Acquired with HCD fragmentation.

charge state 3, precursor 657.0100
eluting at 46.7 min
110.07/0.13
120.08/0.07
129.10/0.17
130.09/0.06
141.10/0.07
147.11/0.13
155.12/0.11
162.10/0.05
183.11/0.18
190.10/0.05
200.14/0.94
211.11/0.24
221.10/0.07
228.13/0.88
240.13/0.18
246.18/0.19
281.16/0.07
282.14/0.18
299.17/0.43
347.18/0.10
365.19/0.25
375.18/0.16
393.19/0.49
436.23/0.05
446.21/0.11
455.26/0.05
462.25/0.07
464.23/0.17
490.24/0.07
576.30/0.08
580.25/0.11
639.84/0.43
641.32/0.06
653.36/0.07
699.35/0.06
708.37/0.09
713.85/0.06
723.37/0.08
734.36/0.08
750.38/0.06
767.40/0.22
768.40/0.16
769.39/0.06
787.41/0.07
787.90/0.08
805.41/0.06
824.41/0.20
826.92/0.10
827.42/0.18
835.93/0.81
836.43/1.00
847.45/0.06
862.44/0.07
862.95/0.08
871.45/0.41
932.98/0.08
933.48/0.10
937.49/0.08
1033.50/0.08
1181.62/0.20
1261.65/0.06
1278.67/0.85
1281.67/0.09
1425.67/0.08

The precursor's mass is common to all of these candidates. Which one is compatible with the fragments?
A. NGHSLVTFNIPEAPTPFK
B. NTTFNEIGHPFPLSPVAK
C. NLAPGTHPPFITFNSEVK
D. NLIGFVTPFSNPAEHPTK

C - NLAPGTHPPFITFNSEVK. How many b and y ions does each candidate match? 1 for A, 2 for B, 16 for C and 3 for D.

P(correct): 99%
Assigned peaks: y(1) 147.11, y(2) 246.18, y(4) 462.25, y(5) 576.30, y(6) 723.37, y(7) 824.41, y(8) 937.49, y(10) 1181.62, y(11) 1278.67, y(11) 2+ 639.84, y(12) 2+ 708.37, y(14) 2+ 787.41, y(15) 2+ 835.93, y(16) 2+ 871.45, b(2) 228.13, b(3) 299.17, y(1)-H2O 129.10, y(1)-NH3 130.09, y(11)-NH3 1261.65, y(13)-NH3 2+ 750.38, y(15)-H2O 2+ 826.92, y(15)-NH3 2+ 827.42, b(2)-NH3 211.11, b(3)-H2O 281.16, b(3)-NH3 282.14, a(2) 200.14, PGTH internal 393.19, PPFI internal 455.26, PGTHP internal 490.24, immonium H 110.07, immonium F 120.08, y(15) 2+ iso1 836.43